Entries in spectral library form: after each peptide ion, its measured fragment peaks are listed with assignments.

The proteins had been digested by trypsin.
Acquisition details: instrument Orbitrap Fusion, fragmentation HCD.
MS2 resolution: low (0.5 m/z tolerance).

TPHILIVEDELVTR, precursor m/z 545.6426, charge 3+
135.98 189
157.05 270 y1-H2O
171.11 166 a2
175.10 413 y1
185.17 438
199.07 187 b2
201.14 218
227.07 228
229.06 177
245.03 259
251.19 174
276.11 558 y2
314.12 220
315.80 502
346.20 137
364.25 187
375.18 999 y3
376.24 142 y3 13C
421.20 271 a4
427.09 223
449.23 286 b4
460.24 220
477.27 262
488.30 903 y4
551.23 499
560.36 165
562.25 581 b5
573.32 295
574.34 198
617.29 433 y5
618.26 156 y5 13C
657.35 242 b6-H2O
664.35 234
675.36 905 b6
676.37 268 b6 13C
702.34 300
703.40 135
732.31 816 y6
733.32 358 y6 13C
774.41 305 b7
777.41 185
819.36 275
820.30 154
843.35 223 y7-H2O
844.36 103 y7-H2O 13C
861.35 687 y7
862.33 267 y7 13C
903.42 79 b8
904.52 45 b8 13C
906.44 255
907.51 42
960.45 148 y8
961.43 76 y8 13C
1018.45 114 b9
1019.51 53 b9 13C
1020.37 26
1061.49 53
1062.51 36
1099.39 31
1119.62 16
1129.59 20 b10-H2O
1130.90 37
1147.48 144 b10
1148.56 91 b10 13C
1189.59 20
1228.61 10
1246.54 10
1260.46 19
1307.53 10
Chance of being right: 99%